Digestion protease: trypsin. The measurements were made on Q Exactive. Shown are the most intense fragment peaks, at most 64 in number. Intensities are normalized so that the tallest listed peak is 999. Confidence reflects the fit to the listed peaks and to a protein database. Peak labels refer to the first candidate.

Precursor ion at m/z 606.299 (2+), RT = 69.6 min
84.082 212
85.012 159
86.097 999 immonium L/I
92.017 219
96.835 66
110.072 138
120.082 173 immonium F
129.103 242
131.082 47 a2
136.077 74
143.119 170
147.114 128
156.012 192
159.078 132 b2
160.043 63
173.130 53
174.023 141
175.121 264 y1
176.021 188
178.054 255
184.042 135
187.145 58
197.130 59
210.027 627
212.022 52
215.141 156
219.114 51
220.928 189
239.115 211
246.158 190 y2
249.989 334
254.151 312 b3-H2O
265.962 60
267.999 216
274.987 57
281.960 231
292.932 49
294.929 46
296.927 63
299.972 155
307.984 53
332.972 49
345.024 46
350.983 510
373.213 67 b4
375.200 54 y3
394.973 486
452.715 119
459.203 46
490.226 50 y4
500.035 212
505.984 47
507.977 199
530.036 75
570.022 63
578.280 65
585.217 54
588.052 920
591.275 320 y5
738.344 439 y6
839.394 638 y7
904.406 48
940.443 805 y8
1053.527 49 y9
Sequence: ASLTTFTDEAR [99%]
Formula: C51H82N14O20 | Theoretical neutral mass: 1210.5830 Da | Matched intensity: 36% | Neutral mass: 1210.583 Da | Residues whose order the peaks leave open: A1-S2